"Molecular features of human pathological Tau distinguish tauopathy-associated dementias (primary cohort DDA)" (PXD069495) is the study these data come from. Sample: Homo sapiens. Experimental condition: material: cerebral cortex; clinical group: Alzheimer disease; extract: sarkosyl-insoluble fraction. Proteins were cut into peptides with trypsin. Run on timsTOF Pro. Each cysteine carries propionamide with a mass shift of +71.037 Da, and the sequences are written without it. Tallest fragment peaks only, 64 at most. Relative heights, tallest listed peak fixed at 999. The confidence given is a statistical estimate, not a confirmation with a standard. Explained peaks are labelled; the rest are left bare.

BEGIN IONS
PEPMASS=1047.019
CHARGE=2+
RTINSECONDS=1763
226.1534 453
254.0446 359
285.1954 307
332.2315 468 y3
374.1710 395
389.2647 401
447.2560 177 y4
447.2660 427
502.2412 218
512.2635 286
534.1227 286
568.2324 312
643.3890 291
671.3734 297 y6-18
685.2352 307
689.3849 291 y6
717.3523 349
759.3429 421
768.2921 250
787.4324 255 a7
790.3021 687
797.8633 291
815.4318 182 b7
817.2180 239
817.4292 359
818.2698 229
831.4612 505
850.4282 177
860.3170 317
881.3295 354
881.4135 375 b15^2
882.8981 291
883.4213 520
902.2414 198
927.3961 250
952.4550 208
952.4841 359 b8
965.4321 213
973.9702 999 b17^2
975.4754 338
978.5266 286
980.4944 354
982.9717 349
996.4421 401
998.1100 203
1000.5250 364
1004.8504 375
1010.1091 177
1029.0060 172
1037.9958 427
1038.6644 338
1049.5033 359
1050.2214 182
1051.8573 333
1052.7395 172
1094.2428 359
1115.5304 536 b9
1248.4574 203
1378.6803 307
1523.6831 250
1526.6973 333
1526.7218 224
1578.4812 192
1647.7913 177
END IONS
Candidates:
- RGQTCVVHYTGMLEDGKK (fairly high)
Modified residues: only the fixed ones
Bonds covered: 7 of 17
From protein: Peptidyl-prolyl cis-trans isomerase FKBP1A (FKBP1A, P62942)
Organism: Homo sapiens